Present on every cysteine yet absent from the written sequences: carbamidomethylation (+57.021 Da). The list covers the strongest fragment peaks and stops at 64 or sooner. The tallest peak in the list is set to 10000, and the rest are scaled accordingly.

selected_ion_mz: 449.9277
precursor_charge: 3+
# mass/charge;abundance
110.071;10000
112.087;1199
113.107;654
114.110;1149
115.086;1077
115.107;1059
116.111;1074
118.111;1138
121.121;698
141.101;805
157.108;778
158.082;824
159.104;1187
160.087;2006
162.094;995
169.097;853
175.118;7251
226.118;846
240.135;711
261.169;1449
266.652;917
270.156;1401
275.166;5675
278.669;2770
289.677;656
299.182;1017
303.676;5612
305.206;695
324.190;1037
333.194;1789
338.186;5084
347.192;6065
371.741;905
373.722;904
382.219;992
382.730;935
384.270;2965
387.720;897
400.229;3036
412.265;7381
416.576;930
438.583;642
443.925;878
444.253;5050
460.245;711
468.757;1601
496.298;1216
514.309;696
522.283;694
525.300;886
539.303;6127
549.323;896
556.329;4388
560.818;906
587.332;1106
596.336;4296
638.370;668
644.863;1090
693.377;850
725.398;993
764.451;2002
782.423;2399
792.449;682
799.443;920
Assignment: RAALHGSVPQRR
Reliability: 99%
Mods: none
Molecular formula: C56H98N24O15
Theoretical neutral mass: 1346.7643 Da
Bonds covered: 9 of 11
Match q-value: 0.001
Neutral mass: 1346.761 Da
Stretches of unproven order: P9-R11
Annotation: y1 at 175.118, y4 at 556.329, y4++ at 278.669, y7 at 799.443, y7++ at 400.229, y8++ at 468.757, y9++ at 525.300, y10++ at 560.818, y11++ at 596.336, b3 at 299.182, b4 at 412.265, b5 at 549.323, b5++ at 275.166, b6++ at 303.676, b7 at 693.377, b7++ at 347.192, b8 at 792.449, b11++ at 587.332, y1-H2O at 157.108, y4-NH3 at 539.303, y4-NH3++ at 270.156, y5-NH3 at 638.370, y6-NH3 at 725.398, y7-NH3 at 782.423, y8-NH3++ at 460.245, b5-NH3++ at 266.652, b7-H2O++ at 338.186, b8-H2O++ at 387.720, a4 at 384.270, a8 at 764.451, p-H2O+++ at 443.925, p-NH3+++ at 444.253, internal PQ at 226.118, internal PQR at 382.219, immonium H at 110.071, immonium R-NH3 at 112.087

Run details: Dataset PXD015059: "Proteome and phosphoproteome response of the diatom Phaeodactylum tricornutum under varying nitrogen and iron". The digesting enzyme was trypsin. Measurements were performed with LTQ Orbitrap Velos as the instrument.